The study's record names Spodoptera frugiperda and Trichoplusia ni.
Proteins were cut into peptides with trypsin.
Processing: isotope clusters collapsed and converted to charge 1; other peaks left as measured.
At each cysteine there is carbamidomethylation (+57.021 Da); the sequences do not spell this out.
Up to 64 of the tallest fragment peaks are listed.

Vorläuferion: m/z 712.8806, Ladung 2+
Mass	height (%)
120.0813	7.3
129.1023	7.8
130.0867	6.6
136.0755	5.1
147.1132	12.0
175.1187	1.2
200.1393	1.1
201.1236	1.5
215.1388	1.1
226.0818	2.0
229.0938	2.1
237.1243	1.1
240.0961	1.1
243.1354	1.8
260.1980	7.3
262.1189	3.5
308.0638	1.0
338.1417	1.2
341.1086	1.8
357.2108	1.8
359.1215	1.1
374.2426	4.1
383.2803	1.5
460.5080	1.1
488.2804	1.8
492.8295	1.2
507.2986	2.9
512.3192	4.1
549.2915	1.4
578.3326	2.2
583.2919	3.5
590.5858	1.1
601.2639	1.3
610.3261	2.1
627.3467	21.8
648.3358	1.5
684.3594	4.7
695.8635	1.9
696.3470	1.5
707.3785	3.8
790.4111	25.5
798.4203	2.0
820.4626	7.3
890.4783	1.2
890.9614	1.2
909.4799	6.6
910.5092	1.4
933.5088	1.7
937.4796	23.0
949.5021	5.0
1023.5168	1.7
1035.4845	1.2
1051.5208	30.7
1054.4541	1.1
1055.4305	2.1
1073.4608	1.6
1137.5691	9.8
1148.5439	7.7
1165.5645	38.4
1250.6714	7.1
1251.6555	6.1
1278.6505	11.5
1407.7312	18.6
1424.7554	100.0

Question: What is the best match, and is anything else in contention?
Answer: RLIEDYFNNLK
Probability: 99%
Not ruled out: nothing close

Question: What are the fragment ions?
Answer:
m/z 120.08: imm F
m/z 129.10: y1-H2O
m/z 130.09: y1-NH3
m/z 136.08: imm Y
m/z 147.11: y1
m/z 215.14: IE-CO internal
m/z 229.09: NN internal
m/z 243.14: IE internal
m/z 260.20: y2
m/z 262.12: FN internal
m/z 357.21: y3-NH3
m/z 374.24: y3
m/z 383.28: b3
m/z 488.28: y4
m/z 512.32: b4
m/z 583.29: b9^2
m/z 610.33: b5-NH3
m/z 627.35: b5
m/z 790.41: b6
m/z 798.42: y6
m/z 909.48: a7
m/z 937.48: b7
m/z 1051.52: b8
m/z 1137.57: y9-H2O
m/z 1148.54: b9-NH3
m/z 1165.56: b9
m/z 1278.65: b10
m/z 1424.76: prec

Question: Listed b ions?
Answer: b3, b4, b5, b6, b7, b8, b9 and b10.

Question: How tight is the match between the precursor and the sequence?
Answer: The error is +0.5 ppm, given a calculated m/z of 712.8803.

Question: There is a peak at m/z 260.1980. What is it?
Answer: m/z 260.1980: y2, the last 2 residues (LK), charge 1+.

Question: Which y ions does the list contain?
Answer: y1, y2, y3, y4 and y6.